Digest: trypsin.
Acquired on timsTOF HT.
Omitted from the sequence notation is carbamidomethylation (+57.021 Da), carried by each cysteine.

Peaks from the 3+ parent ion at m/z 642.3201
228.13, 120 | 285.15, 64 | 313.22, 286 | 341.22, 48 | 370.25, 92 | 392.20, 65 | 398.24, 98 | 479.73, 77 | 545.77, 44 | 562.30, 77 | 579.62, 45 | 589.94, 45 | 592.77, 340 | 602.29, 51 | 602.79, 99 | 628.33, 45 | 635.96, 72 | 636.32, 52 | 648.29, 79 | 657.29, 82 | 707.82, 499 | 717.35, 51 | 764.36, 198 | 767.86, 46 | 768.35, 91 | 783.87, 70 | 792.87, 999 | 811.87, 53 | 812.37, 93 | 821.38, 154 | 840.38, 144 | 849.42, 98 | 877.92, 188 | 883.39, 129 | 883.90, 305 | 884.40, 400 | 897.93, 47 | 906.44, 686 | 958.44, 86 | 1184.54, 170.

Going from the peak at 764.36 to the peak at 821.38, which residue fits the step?
Gap of 57.02 observed, consistent with residue mass 57.02 for glycine (G).

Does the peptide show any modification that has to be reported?
Modifications to report: none.

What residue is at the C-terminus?
K (lysine).

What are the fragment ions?
y(3) = 392.20, y(5) = 562.30, y(7) = 764.36, y(8) = 821.38, y(9) = 958.44, y(9)++ = 479.73, y(11) = 1184.54, y(11)++ = 592.77, y(12)++ = 657.29, y(13)++ = 707.82, y(15)++ = 792.87, y(16)++ = 849.42, y(17)++ = 877.92, y(18)++ = 906.44, b(3) = 228.13, b(4) = 341.22, b(5) = 398.24, y(12)-H2O++ = 648.29, y(15)-H2O++ = 783.87, y(18)-NH3++ = 897.93, a(4) = 313.22, a(5) = 370.25, precursor-H2O+++ = 636.32, internal-AVN = 285.15

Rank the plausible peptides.
IGGIGITEPEHGSDAVNMK
Estimated probability: 99%

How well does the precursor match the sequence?
m/z (calc) = 642.3193; error = +1.3 ppm.